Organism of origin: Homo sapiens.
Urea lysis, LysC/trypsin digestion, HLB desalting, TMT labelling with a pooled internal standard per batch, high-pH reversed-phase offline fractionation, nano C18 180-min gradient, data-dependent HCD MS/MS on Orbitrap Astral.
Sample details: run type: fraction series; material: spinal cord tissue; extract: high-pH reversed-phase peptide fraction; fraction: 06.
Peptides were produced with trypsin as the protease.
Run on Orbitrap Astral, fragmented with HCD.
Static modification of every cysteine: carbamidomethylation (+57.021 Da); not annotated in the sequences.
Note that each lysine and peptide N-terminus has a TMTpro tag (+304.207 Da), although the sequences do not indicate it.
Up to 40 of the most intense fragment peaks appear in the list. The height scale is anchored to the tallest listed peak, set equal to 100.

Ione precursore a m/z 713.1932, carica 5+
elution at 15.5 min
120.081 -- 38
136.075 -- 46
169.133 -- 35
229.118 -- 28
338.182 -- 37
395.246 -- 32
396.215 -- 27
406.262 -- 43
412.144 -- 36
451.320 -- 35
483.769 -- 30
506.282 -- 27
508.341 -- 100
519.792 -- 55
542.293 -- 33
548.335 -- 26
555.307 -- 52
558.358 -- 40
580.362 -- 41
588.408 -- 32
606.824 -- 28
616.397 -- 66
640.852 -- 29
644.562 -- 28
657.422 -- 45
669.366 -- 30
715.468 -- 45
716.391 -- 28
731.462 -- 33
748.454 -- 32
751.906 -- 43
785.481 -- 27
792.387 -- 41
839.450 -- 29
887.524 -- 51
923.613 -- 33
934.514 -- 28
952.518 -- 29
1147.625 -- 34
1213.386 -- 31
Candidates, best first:
* TPIVPVEDLPYTLSMVATIDSQHGIEK (90%)
Chemical formula: C148[13C]14H263N33[15N]4O49S; Calculated monoisotopic mass: 3560.9297 Da; Share of listed intensity explained: 29%; Bonds covered: 8 of 26; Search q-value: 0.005; Protein: von Willebrand factor A domain-containing protein 5A (VWA5A, O00534); Taxon: Homo sapiens; Measured neutral mass: 3560.930 Da; Residues whose order the peaks leave open: P2-I3, P5-V16, T18-Q22, H23-I25
Fragment assignments: y1 (451.320); y2 (580.362); y5 (887.524); y10++ (716.391); y11++ (751.906); b1 (406.262); b3 (616.397); b4 (715.468); a3 (588.408); imm(Y) (136.075)